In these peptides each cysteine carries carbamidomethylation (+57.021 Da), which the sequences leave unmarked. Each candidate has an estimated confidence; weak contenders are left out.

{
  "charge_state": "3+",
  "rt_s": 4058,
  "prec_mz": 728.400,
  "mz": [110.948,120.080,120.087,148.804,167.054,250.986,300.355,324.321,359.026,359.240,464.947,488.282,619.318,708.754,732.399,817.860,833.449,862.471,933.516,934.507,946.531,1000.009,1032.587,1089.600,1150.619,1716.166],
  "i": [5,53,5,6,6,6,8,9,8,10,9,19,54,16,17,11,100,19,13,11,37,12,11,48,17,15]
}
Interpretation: LLGIHEQAAVGFLTLMEALR picked at isotope +1, probability 0.90
Elemental formula: C99H164N26O27S
Matched intensity: 76%
Protein: Ubiquitin carboxyl-terminal hydrolase MINDY-3 (MINDY3, Q9H8M7)
Location: 245-264
Organism: Homo sapiens
Measured neutral mass: 2182.178 Da (M+1 peak)
Order taken from the database: L1-A8, A18-R20
Peak identities:
120.080  imm. F
359.240  y3
488.282  y4
619.318  y5
732.399  y6
833.449  y7
862.471  b8
933.516  b9
946.531  y8
1032.587  b10
1089.600  b11
1150.619  y10

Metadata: This one is from Homo sapiens. Cleaved with trypsin. Fragmentation technique: HCD.